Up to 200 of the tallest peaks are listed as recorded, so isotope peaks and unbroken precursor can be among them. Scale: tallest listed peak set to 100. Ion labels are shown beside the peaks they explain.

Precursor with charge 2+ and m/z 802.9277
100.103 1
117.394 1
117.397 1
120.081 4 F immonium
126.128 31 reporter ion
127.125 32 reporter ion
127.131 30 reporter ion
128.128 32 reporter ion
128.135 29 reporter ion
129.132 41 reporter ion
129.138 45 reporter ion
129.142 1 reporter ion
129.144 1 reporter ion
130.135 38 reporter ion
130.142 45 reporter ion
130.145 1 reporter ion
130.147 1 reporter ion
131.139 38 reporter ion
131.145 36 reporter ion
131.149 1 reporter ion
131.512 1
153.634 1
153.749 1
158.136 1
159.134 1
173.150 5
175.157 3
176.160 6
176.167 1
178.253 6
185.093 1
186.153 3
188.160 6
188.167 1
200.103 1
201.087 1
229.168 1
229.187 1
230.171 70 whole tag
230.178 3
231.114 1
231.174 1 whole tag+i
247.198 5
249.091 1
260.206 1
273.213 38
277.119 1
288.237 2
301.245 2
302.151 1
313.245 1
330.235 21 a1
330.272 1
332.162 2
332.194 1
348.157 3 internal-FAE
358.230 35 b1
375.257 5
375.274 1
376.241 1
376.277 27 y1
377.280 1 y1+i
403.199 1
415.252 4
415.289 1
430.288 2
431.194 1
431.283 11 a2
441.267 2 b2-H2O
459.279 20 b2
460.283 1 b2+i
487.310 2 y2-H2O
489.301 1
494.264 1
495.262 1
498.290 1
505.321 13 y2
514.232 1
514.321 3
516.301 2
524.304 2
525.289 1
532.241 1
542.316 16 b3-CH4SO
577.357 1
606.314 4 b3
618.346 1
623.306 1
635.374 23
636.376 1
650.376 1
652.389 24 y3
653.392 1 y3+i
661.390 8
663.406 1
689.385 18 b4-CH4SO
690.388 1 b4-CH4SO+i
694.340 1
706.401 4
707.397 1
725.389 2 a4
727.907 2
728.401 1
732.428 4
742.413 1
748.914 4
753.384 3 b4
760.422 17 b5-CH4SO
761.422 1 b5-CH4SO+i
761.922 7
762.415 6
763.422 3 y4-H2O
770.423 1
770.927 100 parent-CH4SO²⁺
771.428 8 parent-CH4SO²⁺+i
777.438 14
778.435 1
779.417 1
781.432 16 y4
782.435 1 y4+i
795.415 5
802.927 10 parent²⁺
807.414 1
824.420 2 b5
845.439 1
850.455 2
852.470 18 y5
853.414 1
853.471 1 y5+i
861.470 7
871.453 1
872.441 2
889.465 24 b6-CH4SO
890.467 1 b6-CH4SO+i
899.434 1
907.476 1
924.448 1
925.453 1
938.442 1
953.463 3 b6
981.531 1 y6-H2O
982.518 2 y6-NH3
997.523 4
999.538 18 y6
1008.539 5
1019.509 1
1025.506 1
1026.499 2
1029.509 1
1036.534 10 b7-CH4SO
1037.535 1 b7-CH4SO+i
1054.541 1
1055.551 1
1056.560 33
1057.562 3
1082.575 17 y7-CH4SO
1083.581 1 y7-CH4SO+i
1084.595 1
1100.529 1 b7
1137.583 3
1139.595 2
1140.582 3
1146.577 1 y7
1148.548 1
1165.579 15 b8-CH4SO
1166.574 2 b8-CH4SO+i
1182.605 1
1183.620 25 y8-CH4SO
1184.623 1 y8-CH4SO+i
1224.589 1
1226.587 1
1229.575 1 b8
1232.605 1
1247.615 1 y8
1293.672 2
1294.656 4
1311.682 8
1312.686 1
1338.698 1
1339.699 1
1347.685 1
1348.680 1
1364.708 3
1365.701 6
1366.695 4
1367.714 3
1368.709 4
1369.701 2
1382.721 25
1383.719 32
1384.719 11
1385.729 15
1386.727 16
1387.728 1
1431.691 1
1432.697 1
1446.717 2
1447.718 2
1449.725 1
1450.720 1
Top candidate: [+229.1629]-QTM[+15.9949]FAEFEK[+229.1629] 0.99
Modifications: a TMT 6/10/11-plex tag on the N-terminus, oxidation on M3 and a TMT 6/10/11-plex tag on K9; Formula: C67[13C]8H115N13[15N]2O21S; Calculated monoisotopic mass: 1603.8322 Da; Precursor error: +5.4 ppm; Cleavages seen: 8 of 8; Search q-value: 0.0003; Protein: Oligopeptidase F (Dhaf_3050, B8G012); Protein positions: 461-469; Taxon: Desulfitobacterium hafniense; Neutral mass: 1603.841 Da

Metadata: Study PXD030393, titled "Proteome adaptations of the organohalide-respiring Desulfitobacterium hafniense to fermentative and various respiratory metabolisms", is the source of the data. The sample was sourced from Desulfitobacterium hafniense DCB-2. Sample details: strain: DCB-2; material: cells; extract: OFF-Gel peptide fraction; fraction: 03. The proteins had been digested by trypsin. The fragmentation method was HCD, and the measurements were made on Orbitrap Fusion Lumos.